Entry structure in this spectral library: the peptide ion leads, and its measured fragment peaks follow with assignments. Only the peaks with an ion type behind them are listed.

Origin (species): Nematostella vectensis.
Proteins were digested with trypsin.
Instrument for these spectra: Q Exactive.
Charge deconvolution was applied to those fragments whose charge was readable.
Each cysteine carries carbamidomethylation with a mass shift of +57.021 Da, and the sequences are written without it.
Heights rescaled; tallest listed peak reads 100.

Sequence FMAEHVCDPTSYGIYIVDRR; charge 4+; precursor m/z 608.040
175.119	13 "y(1)"
237.135	4 "HV internal"
251.122	27 "a(2)"
279.116	5 "b(2)"
331.220	16 "y(2)"
338.145	17 "AEH internal"
437.214	4 "AEHV internal"
804.440	4 "y(6)-NH3"
990.381	6 "b(8)"
991.569	7 "y(8)"
1154.623	10 "y(9)"
1241.664	22 "y(10)"
1342.710	13 "y(11)"
1439.762	100 "y(12)"
1554.793	8 "y(13)"
1714.820	56 "y(14)"
1813.886	34 "y(15)"
1950.944	36 "y(16)"
2151.026	42 "y(18)"
2282.064	27 "y(19)"
Estimated probability: 99%